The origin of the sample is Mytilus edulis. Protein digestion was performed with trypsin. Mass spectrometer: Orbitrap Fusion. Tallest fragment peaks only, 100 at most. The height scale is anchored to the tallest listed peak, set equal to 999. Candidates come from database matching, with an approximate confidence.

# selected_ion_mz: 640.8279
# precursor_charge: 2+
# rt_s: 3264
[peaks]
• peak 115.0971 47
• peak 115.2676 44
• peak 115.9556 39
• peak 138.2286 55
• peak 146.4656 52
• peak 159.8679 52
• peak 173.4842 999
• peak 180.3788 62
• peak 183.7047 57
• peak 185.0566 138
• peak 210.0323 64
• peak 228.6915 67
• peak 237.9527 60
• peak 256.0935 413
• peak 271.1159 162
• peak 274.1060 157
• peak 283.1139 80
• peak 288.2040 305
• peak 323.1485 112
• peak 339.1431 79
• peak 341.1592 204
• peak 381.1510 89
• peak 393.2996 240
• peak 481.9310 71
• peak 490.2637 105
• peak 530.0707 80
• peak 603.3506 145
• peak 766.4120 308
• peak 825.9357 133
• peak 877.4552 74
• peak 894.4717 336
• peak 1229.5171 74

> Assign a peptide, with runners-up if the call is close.
DSAIQYISDIR
Probability correct: 0.99
Could also be: nothing close

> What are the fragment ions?
185.06 b2-H2O, 256.09 b3-H2O, 274.11 b3, 288.20 y2, 490.26 y4, 603.35 y5, 766.41 y6, 894.47 y7

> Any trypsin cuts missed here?
Missed sites: 0.